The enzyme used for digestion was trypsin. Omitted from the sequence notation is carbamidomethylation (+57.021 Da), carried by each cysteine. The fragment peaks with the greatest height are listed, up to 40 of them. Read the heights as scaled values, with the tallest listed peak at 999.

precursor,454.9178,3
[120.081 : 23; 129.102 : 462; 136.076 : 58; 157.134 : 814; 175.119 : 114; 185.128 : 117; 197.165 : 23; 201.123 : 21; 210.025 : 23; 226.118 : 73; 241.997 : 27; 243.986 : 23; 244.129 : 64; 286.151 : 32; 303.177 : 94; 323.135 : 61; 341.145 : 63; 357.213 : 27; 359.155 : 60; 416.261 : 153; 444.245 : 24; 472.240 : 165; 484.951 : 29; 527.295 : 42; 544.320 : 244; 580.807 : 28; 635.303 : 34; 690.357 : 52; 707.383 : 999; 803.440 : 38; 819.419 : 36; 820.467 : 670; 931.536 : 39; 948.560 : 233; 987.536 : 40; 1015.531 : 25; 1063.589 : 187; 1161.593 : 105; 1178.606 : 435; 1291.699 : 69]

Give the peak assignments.
175.119 = y1, 303.177 = y2, 416.261 = y3, 544.320 = y4, 707.383 = y5, 820.467 = y6, 948.560 = y7, 1063.589 = y8, 1178.606 = y9, 1291.699 = y10, 185.128 = b2, 819.419 = b7, 286.151 = y2-NH3, 527.295 = y4-NH3, 690.357 = y5-NH3, 803.440 = y6-NH3, 931.536 = y7-NH3, 1161.593 = y9-NH3, 580.807 = y9-H2O^2+, 157.134 = a2, 244.129 = int. DK, 357.213 = int. DKL, 359.155 = int. DDK, 472.240 = int. IDDK, 136.076 = Imm-Y

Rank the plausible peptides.
  AIDDKLYQIQR [firm]

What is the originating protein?
Uncharacterized protein (ACA1_142840, L8HBI7), residues 338 to 348.